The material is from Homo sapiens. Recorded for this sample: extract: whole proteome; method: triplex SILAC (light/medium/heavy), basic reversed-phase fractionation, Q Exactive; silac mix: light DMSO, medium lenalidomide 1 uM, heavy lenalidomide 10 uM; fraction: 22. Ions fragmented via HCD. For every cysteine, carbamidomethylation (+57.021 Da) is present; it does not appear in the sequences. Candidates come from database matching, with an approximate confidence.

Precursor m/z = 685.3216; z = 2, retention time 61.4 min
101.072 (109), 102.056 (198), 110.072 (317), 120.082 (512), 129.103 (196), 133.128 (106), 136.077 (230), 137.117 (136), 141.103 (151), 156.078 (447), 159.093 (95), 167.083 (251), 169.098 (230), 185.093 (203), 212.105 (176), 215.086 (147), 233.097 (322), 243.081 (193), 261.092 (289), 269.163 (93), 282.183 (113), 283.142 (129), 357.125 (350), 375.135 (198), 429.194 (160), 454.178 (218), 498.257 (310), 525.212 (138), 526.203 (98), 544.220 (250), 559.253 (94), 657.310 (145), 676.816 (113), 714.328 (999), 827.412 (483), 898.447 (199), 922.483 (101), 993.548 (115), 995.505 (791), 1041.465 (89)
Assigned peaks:
714.328 → y6
995.505 → y9
827.412 → y7
156.078 → y1
357.125 → b3-H2O
233.097 → a2
110.072 → imm H
498.257 → y9++
261.092 → b2
544.220 → y4
169.098 → internal PA
454.178 → b4-H2O
898.447 → y8
102.056 → a1
375.135 → b3
243.081 → b2-H2O
212.105 → internal NP
429.194 → y3
141.103 → internal PA-CO
657.310 → y5
525.212 → b5-H2O
283.142 → internal NPA
282.183 → internal PAL
526.203 → b5-NH3
269.163 → y2
Ranked matches:
1. EMNPALGIDCLH (almost certain)
Molecular formula: C57H92N16O19S2 | Theoretical neutral mass: 1368.6166 Da | Cleavages seen: 10 of 11 | Protein: T-complex protein 1 subunit epsilon (CCT5, P48643) | Organism: Homo sapiens | Observed mass: 1368.629 Da | Order taken from the database: E1-M2